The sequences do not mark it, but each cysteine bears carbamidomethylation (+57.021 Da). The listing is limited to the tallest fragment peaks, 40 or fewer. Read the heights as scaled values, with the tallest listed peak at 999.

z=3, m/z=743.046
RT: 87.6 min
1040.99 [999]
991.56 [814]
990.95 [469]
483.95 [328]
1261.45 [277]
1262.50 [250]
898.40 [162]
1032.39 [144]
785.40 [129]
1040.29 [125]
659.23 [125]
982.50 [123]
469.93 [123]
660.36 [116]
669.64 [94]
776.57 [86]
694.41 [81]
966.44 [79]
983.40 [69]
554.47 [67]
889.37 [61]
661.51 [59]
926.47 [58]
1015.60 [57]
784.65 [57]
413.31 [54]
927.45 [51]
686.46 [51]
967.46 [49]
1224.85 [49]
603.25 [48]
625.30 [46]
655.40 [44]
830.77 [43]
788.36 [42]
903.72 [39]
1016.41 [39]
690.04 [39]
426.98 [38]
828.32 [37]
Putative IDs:
1) AQKLIAQNVPQFTEPEGEVE (high, 99%)
PTMs: none | Molecular formula: C98H155N25O34 | Calculated mass: 2226.1168 Da | Share of listed intensity explained: 61% | Bond coverage: 10 of 19 | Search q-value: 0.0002 | Order not fixed by the main ion series: A1-I5, Q7-V9, P10-F12, P15-E16
Marked peaks: 413.31: a(4) | 483.95: b(9)++ | 554.47: b(5) | 625.30: b(6) | 659.23: y(6) | 669.64: b(12)++ | 785.40: b(14)++ | 788.36: y(7) | 889.37: y(8) | 898.40: b(16)++ | 926.47: b(17)++ | 966.44: b(9) | 967.46: b(9) isotope | 982.50: b(18)-NH3++ or b(18)-H2O++ | 990.95: b(18)++ | 1040.99: b(19)++ | 1261.45: y(11) | 1262.50: y(11) isotope

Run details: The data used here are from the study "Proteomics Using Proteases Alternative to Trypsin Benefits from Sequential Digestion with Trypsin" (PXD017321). This one is from Schizosaccharomyces pombe OY26. Cells lysed in RIPA with protease inhibitors, short in-gel run on 4-12% Bis-Tris gel, reduction/alkylation, in-gel digestion (AspN or GluC, 16 h), C18 StageTip desalting; nanoLC C18 110 min gradient, Orbitrap Elite, top-20 CID in ion trap. Sample details: strain: oy26; material: whole cell lysate; extract: in-gel digest with GluC. Digestion: Glu-C. Mass spectrometer: LTQ Orbitrap Elite. Fragmentation method: CID. Expect fragment mass errors of up to 0.5 m/z.